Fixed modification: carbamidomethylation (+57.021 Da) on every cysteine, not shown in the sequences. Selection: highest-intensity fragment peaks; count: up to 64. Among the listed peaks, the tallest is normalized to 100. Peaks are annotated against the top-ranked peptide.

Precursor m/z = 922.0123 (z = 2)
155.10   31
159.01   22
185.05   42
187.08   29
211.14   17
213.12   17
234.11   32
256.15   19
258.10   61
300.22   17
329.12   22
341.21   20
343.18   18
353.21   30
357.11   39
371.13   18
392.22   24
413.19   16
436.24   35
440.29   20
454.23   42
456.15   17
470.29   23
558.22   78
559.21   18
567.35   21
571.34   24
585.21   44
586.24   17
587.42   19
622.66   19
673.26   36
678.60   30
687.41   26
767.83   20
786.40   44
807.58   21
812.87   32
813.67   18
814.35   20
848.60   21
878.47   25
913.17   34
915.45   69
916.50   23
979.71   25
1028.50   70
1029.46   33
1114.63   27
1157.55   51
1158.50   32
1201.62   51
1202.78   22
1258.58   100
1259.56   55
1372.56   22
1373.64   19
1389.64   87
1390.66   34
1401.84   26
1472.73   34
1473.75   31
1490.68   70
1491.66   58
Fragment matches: 155.10 is y1+ +K[Label:13C(6)15N(2)], 256.15 is y2+ +T, 357.11 is y3+ +T, 470.29 is y4+ +I, 571.34 is y5+ +T, 807.58 is y7+ +HV, 878.47 is y8+ +A, 1114.63 is y10+ +HV, 558.22 is y10++, 1201.62 is y11+ +S, 1401.84 is y13+ +SI, 1472.73 is y14+ +A, 187.08 is b2+ +GE, 258.10 is b3+ +A, 371.13 is b4+ +L, 587.42 is b12++, 687.41 is b14++ +VT, 353.21 is b4-H2O+, 159.01 is a2+, 343.18 is a4+, 913.17 is parent-H2O++, 1202.78 is y11+ isotope, 1473.75 is y14+ isotope
First choice: GEALASISHVAHVTITTK[Label:13C(6)15N(2)]
Reliability: high, 99%
Competing matches: none found
Modified residues: a heavy SILAC label on K18
Formula: C74[13C]6H135N21[15N]2O26
Error: +0.5 ppm
Explained intensity: 33%
Cleavages seen: 14 of 17
Species: Homo sapiens
Neutral mass: 1842.010 Da
Order taken from the database: G1-E2, S6-I7, H9-V10

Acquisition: Species of origin: Homo sapiens. Instrument of acquisition: Orbitrap Fusion. Fragment masses are of low resolution, good to about 0.5 m/z.